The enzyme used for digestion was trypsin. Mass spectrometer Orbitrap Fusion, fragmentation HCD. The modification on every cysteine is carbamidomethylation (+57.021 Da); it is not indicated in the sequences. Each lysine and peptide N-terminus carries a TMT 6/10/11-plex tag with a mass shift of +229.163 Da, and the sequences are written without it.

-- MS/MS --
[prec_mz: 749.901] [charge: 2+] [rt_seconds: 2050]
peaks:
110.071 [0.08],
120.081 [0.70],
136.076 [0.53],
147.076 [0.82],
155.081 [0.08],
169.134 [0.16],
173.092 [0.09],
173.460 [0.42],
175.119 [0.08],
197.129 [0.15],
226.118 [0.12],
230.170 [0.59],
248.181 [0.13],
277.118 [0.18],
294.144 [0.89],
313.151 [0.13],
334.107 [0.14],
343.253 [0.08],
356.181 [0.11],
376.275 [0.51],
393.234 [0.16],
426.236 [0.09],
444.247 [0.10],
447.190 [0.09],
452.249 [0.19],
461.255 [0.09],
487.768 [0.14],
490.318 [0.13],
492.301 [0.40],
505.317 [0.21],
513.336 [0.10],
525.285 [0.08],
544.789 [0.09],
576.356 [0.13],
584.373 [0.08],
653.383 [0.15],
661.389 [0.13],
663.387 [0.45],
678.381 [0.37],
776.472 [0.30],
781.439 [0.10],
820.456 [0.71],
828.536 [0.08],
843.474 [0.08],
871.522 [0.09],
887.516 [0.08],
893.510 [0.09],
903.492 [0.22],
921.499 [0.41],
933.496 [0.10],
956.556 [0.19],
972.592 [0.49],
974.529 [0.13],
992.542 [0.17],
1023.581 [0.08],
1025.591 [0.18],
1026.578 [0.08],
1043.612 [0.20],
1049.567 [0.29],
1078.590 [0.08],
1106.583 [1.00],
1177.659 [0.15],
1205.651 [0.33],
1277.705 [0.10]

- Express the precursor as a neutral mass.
  Result 1497.787 Da; calc: (m/z − 1.00728) × 2.

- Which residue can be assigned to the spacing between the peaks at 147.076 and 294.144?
  Here the gap is 147.068, a match for phenylalanine (F) with its residue mass of 147.068.

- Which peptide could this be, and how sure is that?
  YVWAATAGGVFQ [0.99]

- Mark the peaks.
  imm. F = 120.081, imm. Y = 136.076, y1 = 147.076, int AT-H2O = 155.081, int AT = 173.092, tag ion = 230.170, y2-NH3 = 277.118, y2 = 294.144, b1 = 393.234, b2 = 492.301, b3 = 678.381, b5 = 820.456, a6 = 893.510, b6-H2O = 903.492, b6 = 921.499, b7-H2O = 974.529, b7 = 992.542, b8 = 1049.567, a9 = 1078.590, b9 = 1106.583, a10 = 1177.659, b10 = 1205.651

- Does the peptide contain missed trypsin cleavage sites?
  Zero missed sites.

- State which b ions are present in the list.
  b1, b2, b3, b5, b6, b7, b8, b9 and b10.